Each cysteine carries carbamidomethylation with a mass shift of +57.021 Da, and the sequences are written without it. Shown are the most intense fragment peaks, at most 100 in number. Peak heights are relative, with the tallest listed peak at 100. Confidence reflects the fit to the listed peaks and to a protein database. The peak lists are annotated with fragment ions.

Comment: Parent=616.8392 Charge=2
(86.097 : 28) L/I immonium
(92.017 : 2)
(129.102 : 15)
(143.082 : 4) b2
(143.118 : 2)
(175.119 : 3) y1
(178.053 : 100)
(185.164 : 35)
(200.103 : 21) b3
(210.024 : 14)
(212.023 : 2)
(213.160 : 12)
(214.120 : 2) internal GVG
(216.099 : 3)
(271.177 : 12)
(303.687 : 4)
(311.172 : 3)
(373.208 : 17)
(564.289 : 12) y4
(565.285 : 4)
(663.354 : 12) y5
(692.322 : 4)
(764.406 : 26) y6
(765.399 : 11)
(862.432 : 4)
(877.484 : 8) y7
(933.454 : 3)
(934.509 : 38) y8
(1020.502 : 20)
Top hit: AAGVGLTVFQNR
ID confidence: 0.99
Lower-ranked matches: nothing close
PTMs: none
Precursor mass error: -2.8 ppm
Backbone bonds with an ion: 8 of 11
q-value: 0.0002
Protein's organism: Amycolatopsis mediterranei
Measured neutral mass: 1231.664 Da
Likely co-fragmented peptide: LVSAGLGFDPEK, charge 2, m/z 616.83; its peaks: b2 = 213.160 | y3 = 373.208 | y6 = 692.322 | y8 = 862.432 | y10 = 1020.502

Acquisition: Sample from Amycolatopsis mediterranei S699. Conditions of this sample: material: cells. Proteins were cut into peptides with trypsin. Data were collected on Q Exactive.